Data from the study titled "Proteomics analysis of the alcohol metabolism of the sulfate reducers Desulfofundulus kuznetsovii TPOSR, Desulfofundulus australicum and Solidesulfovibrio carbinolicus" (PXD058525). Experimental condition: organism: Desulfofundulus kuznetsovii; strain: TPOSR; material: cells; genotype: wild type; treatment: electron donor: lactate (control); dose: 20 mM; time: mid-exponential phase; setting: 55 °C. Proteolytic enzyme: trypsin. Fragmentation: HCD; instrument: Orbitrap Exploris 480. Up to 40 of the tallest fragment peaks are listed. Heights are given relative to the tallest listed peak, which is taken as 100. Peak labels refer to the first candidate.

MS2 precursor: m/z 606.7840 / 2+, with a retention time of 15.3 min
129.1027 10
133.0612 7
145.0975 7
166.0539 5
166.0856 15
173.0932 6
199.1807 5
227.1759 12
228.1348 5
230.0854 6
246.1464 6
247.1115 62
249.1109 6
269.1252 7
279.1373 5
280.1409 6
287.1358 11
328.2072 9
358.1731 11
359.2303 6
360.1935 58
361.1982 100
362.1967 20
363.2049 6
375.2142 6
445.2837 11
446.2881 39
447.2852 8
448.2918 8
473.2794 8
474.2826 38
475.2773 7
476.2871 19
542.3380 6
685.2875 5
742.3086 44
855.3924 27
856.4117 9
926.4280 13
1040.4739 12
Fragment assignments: 129.10 -> y(1)-H2O, 145.10 -> a(2), 173.09 -> b(2), 269.13 -> b(3)-H2O, 287.14 -> b(3), 358.17 -> b(4), 685.29 -> y(5), 742.31 -> y(6), 855.39 -> y(7), 926.43 -> y(8), 1040.47 -> y(9)
Peptide call: ATNALGEDYMK
Probability: 99%
Matched intensity: 23%
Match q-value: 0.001
Neutral mass: 1211.553 Da
Peptide ends: one end was not made by the enzyme